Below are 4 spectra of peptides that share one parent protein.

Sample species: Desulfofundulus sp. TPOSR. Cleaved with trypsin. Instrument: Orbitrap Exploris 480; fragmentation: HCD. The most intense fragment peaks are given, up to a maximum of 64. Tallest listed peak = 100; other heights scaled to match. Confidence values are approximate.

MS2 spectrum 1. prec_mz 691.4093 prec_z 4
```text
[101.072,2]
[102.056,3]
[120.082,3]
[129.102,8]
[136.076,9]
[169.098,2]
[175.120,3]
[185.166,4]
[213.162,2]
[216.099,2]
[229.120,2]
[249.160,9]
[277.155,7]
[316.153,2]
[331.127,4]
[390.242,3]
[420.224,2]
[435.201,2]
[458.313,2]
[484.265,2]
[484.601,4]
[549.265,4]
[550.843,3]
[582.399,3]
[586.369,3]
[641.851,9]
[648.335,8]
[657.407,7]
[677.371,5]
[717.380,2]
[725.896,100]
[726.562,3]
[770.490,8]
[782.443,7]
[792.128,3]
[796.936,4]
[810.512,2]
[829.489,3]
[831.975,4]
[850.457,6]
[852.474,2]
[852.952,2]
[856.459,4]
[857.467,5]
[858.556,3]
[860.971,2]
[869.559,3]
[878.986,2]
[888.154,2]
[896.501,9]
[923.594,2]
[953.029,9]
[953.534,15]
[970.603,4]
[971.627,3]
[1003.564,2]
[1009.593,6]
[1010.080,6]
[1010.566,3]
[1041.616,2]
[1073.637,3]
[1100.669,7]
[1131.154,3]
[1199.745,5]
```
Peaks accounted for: 175.120: y1 +R, 641.851: y11²⁺, 677.371: y12²⁺ +A, 725.896: y13²⁺ +P, 484.265: y13³⁺, 782.443: y14²⁺ +I, 831.975: y15²⁺ +V, 896.501: y16²⁺ +E, 953.029: y17²⁺ +L, 1009.593: y18²⁺ +I, 1073.637: y19²⁺ +K, 829.489: y22³⁺ +ILN, 277.155: b2 +LY, 390.242: b3 +I, 858.556: b7, 971.627: b8 +L, 1100.669: b9 +E, 550.843: b9²⁺, 1199.745: b10 +V, 717.380: y13-NH3²⁺, 249.160: a2, 169.098: internal-PA, 185.166: internal-VI-CO, 213.162: internal-VI, 229.120: internal-EV, 102.056: imm(E), 136.076: imm(Y), 484.601: y13³⁺ M+1, 953.534: y17²⁺ M+1
First choice: LYILNKILEVIPAPRPELSPYAPR
Reliability: firm
Further peaks fit a co-eluting peptide: TNDVAGDGTTTATVLAQAIVR (3+, m/z 692.03): 216.099: b2, 331.127: b3, 458.313: y4, 586.369: y5, 657.407: y6, 770.490: y7, 869.559: y8

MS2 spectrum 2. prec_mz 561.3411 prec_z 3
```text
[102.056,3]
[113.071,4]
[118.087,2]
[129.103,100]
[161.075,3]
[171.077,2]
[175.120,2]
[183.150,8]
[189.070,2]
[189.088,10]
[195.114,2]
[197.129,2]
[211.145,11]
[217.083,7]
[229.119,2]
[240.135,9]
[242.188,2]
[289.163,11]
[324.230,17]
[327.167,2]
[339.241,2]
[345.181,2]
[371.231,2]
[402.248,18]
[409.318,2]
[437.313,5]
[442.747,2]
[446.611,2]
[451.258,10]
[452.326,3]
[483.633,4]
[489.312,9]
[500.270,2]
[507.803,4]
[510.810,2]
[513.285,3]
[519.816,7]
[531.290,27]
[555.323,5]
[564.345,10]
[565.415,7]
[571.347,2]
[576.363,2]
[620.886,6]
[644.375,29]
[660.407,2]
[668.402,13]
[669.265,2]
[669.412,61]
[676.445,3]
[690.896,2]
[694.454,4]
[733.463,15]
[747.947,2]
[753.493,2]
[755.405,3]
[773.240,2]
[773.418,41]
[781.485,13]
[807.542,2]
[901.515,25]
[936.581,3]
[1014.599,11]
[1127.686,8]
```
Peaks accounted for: 175.120: y1 +R, 289.163: y3 +GG, 402.248: y4 +I, 531.290: y5 +E, 644.375: y6 +I, 773.418: y7 +E, 901.515: y8 +K, 451.258: y8²⁺, 1014.599: y9 +I, 507.803: y9²⁺, 1127.686: y10 +L, 564.345: y10²⁺, 620.886: y11²⁺ +I, 669.412: y12²⁺ +P, 446.611: y12³⁺, 733.463: y13²⁺ +K, 489.312: y13³⁺, 217.083: b2 +SE, 345.181: b3 +K, 555.323: b5 +PI, 668.402: b6 +L, 781.485: b7 +I, 519.816: b9²⁺ +KE, 576.363: b10²⁺ +I, 513.285: y5-H2O, 755.405: y7-H2O, 442.747: y8-NH3²⁺, 660.407: y12-H2O²⁺, 327.167: b3-H2O, 510.810: b9-H2O²⁺, 189.088: a2, 753.493: a7, 183.150: internal-PI-CO, 211.145: internal-PI, 242.188: internal-IK, 324.230: internal-PIL, 339.241: internal-KPI, 371.231: internal-IKE, 437.313: internal-PILI, 452.326: internal-KPIL, 500.270: internal-KEIE, 694.454: internal-PILIKE, 102.056: imm(E)
First choice: SEKPILIKEIEIGGR
Reliability: good

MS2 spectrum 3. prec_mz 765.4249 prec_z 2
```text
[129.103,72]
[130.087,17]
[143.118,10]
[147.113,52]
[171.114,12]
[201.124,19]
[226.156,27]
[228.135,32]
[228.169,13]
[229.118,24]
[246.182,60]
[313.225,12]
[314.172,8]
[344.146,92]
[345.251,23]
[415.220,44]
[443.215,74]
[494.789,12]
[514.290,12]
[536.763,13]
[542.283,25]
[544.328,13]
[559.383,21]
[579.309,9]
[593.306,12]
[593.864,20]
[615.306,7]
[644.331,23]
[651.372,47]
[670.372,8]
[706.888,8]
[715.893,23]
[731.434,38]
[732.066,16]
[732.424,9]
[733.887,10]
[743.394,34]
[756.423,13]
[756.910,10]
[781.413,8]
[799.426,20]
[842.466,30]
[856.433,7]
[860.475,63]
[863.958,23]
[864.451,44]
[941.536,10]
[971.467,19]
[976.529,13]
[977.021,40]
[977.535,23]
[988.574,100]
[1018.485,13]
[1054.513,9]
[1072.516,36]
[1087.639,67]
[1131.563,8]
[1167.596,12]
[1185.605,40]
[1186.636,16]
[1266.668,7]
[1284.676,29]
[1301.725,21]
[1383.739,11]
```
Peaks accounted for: 147.113: y1 +K, 246.182: y2 +V, 345.251: y3 +V, 559.383: y5 +TI, 731.434: y7 +GD, 860.475: y8 +E, 988.574: y9 +K, 494.789: y9²⁺, 1087.639: y10 +V, 544.328: y10²⁺, 593.864: y11²⁺ +V, 1301.725: y12 +D, 651.372: y12²⁺, 715.893: y13²⁺ +E, 229.118: b2 +VE, 344.146: b3 +D, 443.215: b4 +V, 542.283: b5 +V, 670.372: b6 +K, 799.426: b7 +E, 971.467: b9 +GD, 1072.516: b10 +T, 536.763: b10²⁺, 1185.605: b11 +I, 593.306: b11²⁺, 1284.676: b12 +V, 1383.739: b13 +V, 129.103: y1-H2O, 130.087: y1-NH3, 842.466: y8-H2O, 706.888: y13-H2O²⁺, 781.413: b7-H2O, 1054.513: b10-H2O, 1167.596: b11-H2O, 1266.668: b12-H2O, 201.124: a2, 415.220: a4, 514.290: a5, 756.423: parent-H2O²⁺, 756.910: parent-NH3²⁺, 314.172: internal-DVV
First choice: VEDVVKEGDTIVVK
Reliability: firm

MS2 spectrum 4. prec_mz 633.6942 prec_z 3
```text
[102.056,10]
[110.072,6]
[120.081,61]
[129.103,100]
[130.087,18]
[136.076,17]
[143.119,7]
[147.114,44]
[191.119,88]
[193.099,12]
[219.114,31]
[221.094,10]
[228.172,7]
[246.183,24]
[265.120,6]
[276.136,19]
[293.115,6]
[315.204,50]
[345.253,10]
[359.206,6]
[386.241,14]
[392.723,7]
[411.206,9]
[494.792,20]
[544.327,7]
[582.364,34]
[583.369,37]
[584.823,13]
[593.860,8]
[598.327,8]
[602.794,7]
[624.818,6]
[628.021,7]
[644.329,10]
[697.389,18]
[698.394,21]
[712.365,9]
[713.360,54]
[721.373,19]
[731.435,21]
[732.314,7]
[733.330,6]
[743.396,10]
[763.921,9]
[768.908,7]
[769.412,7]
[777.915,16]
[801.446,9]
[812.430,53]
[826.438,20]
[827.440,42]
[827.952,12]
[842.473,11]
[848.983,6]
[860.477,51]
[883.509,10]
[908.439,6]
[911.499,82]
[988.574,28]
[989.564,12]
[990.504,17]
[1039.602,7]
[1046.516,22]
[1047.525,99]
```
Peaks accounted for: 147.114: y1 +K, 246.183: y2 +V, 345.253: y3 +V, 731.435: y7, 860.477: y8 +E, 988.574: y9 +K, 494.792: y9²⁺, 544.327: y10²⁺ +V, 593.860: y11²⁺ +V, 713.360: b6, 812.430: b7 +V, 911.499: b8 +V, 1039.602: b9 +K, 584.823: b10²⁺ +E, 721.373: b13²⁺ +GDT, 777.915: b14²⁺ +I, 827.440: b15²⁺ +V, 129.103: y1-H2O, 130.087: y1-NH3, 228.172: y2-H2O, 842.473: y8-H2O, 712.365: b13-H2O²⁺, 768.908: b14-H2O²⁺, 883.509: a8, 628.021: parent-NH3³⁺, 102.056: imm(E), 769.412: b14-H2O²⁺ M+1
First choice: VNRVEDVVKEGDTIVVK
Reliability: firm

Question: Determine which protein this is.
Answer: Polyribonucleotide nucleotidyltransferase (pnp, A0A1M6B5I4, Desulfofundulus thermosubterraneus).

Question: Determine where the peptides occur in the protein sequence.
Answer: SEKPILIKEIEIGGR (2-16), LYILNKILEVIPAPRPELSPYAPR (542-565), VNRVEDVVKEGDTIVVK (676-692), VEDVVKEGDTIVVK (679-692).

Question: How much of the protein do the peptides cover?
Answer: The peptides cover 56 of the 731 residues, i.e. 8%.